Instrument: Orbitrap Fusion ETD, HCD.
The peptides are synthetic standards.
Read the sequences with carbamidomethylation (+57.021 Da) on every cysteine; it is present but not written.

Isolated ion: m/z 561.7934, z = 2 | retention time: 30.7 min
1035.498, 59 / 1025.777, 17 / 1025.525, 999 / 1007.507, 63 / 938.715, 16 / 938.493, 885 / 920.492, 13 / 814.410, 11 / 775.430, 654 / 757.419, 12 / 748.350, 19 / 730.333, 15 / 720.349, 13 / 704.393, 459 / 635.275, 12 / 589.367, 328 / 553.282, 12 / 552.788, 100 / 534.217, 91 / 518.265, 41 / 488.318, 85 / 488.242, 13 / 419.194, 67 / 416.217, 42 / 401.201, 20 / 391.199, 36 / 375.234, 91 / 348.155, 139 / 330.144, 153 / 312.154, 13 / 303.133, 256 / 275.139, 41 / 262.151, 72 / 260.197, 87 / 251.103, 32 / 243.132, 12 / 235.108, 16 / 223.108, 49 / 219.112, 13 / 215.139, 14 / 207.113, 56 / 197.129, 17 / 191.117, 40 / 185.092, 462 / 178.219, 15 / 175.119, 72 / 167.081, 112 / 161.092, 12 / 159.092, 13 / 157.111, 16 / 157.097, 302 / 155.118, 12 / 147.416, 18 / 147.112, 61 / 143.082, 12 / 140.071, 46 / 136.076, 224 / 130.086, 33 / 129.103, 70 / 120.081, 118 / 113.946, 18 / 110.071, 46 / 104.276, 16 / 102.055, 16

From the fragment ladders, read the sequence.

Neutral precursor mass: 1121.572 Da, from m/z 561.7934 at charge 2+.

y series read C-terminus first; origin at water plus a proton (19.018):
y1 175.119: +156.101 = R
y2 262.151: +87.032 = S
y3 375.234: +113.083 = L/I
y4 488.318: +113.084 = L/I
y5 589.367: +101.049 = T
y6 704.393: +115.026 = D
y7 775.430: +71.037 = A
y8 938.493: +163.063 = Y
y9 1025.525: +87.032 = S
Final y -> MH+: 97.05 = P

b ions: N-terminus first, starting mass one proton (1.007):
b2 185.092: +184.085 = a gap consistent with P + S
b3 348.155: +163.063 = Y
b4 419.194: +71.039 = A
b5 534.217: +115.023 = D
b7 748.350: +214.133 = a gap consistent with L/I + T
MH+ - H2O - last b ion: 356.22 = a gap, left open

Peptide matched to the spectrum: PSYADTLISR, computed mass 1121.572 Da. The steps do not tell L from I, so the letters chosen there are not shown by the ladders.

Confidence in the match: confident
Peak assignments: y1 at 175.12 | y2 at 262.15 | y3 at 375.23 | y4 at 488.32 | y5 at 589.37 | y6 at 704.39 | y7 at 775.43 | y8 at 938.49 | y9 at 1025.53 | b2 at 185.09 | b3 at 348.16 | b4 at 419.19 | b5 at 534.22 | b7 at 748.35 | y1-H2O at 157.11 | y7-H2O at 757.42 | y8-H2O at 920.49 | y9-H2O at 1007.51 | b2-H2O at 167.08 | b3-H2O at 330.14 | b7-H2O at 730.33 | a2 at 157.10 | a4 at 391.20 | a7 at 720.35 | precursor-H2O²⁺ at 552.79 | precursor-NH3²⁺ at 553.28 | TL-H2O internal at 197.13 | YA-CO internal at 207.11 | TL internal at 215.14 | SY-CO internal at 223.11 | YA internal at 235.11 | SY internal at 251.10 | ADTL internal at 401.20 | Imm-Y at 136.08